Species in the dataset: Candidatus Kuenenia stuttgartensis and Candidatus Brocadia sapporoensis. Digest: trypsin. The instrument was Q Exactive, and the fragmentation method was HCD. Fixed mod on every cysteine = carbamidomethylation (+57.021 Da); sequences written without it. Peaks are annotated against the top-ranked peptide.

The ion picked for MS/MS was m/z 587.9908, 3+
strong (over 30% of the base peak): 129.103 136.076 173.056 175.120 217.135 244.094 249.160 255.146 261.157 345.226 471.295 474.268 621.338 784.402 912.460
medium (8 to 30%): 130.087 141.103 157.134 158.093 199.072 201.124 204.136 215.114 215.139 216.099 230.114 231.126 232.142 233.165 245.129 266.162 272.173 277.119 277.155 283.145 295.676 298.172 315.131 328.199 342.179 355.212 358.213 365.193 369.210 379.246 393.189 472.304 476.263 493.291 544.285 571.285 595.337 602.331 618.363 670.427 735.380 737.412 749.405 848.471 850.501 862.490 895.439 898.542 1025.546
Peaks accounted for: y1 +R (175.120) | y2 +G (232.142) | y3 +I (345.226) | y4 +E (474.268) | y5 +F (621.338) | y6 +Y (784.402) | y7 +Q (912.460) | y8 +I (1025.546) | b2 +KH (266.162) | b3 +L (379.246) | b4 +N (493.291) | b5++ +P (295.676) | b6 +F (737.412) | b6++ (369.210) | b7 +I (850.501) | y1-NH3 (158.093) | y2-NH3 (215.114) | y3-NH3 (328.199) | y7-NH3 (895.439) | b4-NH3 (476.263) | int. PFI (358.213) | int. HLN (365.193) | imm. Y (136.076)
Top candidate: KHLNPFIQYFEIGR, probability 0.99
PTMs: none
Calculated mass: 1760.9362 Da
Error: +8.1 ppm
Intensity explained: 41%
Backbone bonds with an ion: 12 of 13
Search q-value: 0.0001
From protein: DNA-directed RNA polymerase subunit alpha (rpoA, Q1Q168)
Protein positions: 224-237
Taxon: Kuenenia stuttgartiensis
Precursor neutral mass: 1760.951 Da
Residues whose order the peaks leave open: K1-H2